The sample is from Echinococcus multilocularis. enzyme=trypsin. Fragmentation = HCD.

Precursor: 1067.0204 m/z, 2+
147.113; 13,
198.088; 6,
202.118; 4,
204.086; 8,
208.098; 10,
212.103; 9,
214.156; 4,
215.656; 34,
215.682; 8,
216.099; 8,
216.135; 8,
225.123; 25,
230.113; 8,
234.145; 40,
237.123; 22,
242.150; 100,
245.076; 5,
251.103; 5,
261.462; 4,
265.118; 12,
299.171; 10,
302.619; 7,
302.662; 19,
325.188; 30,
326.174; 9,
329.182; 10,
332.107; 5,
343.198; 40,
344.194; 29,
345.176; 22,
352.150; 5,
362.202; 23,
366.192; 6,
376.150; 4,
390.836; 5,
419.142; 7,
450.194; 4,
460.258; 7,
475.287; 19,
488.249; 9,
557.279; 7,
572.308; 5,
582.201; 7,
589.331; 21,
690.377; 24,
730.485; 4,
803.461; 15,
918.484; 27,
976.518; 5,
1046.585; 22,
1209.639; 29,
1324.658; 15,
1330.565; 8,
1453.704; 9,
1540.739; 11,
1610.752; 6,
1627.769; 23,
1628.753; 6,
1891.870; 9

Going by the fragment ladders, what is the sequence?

The 2+ precursor at m/z 1067.0204 corresponds to a neutral mass of 2132.026 Da.

y series from the C-terminal end, starting value H2O + H+ (19.018):
y1 147.113: +128.095 = K
y2 234.145: +87.032 = S
y3 362.202: +128.057 = Q
y4 475.287: +113.085 = L/I
y5 589.331: +114.044 = N
y6 690.377: +101.046 = T
y7 803.461: +113.084 = L/I
y8 918.484: +115.023 = D
y9 1046.585: +128.101 = K
y10 1209.639: +163.054 = Y
y11 1324.658: +115.019 = D
y12 1453.704: +129.046 = E
y13 1540.739: +87.035 = S
y14 1627.769: +87.030 = S
y16 1891.870: +264.101 = a gap that could be T + Y
Step from the last y ion to MH+: 241.16 = a gap that could be K + L/I

For the b series, read from the N-terminus and start from a proton (1.007):
b2 242.150: +241.143 = a gap that could be L/I + Q
b3 343.198: +101.048 = T
b(n) 1330.565: +987.367 = a stretch that the mass alone does not identify

b 343.198 plus y 1627.769 differs from the neutral mass plus two protons by 163.07 = Y

Reading, N- to C-terminus: [241.143]TYSSEDYKDLTNLQSK (unresolved stretches are given as masses). Any L could be I.

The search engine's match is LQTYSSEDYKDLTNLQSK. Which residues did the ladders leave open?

The gap of 241.143 is LQ, calculated 241.143.
Total: 2132.027 Da calculated, 2132.026 Da from the precursor.

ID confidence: very high, 99%
Ions assigned: {"147.113": "y(1)", "234.145": "y(2)", "362.202": "y(3)", "475.287": "y(4)", "589.331": "y(5)", "690.377": "y(6)", "803.461": "y(7)", "918.484": "y(8)", "1046.585": "y(9)", "1209.639": "y(10)", "1324.658": "y(11)", "1453.704": "y(12)", "1540.739": "y(13)", "1627.769": "y(14)", "1891.870": "y(16)", "242.150": "b(2)", "343.198": "b(3)", "1330.565": "b(11)", "216.135": "y(2)-18", "344.194": "y(3)-18", "345.176": "y(3)-17", "572.308": "y(5)-17", "1610.752": "y(14)-17", "225.123": "b(2)-17", "325.188": "b(3)-18", "326.174": "b(3)-17", "488.249": "b(4)-18", "214.156": "a(2)", "198.088": "internal TN-18", "202.118": "internal QT-28", "212.103": "internal QT-18", "216.099": "internal TN", "230.113": "internal QT", "237.123": "internal TY-28", "245.076": "internal ED", "251.103": "internal YS", "265.118": "internal TY", "329.182": "internal LTN", "332.107": "internal SED", "352.150": "internal TYS", "419.142": "internal SSED"}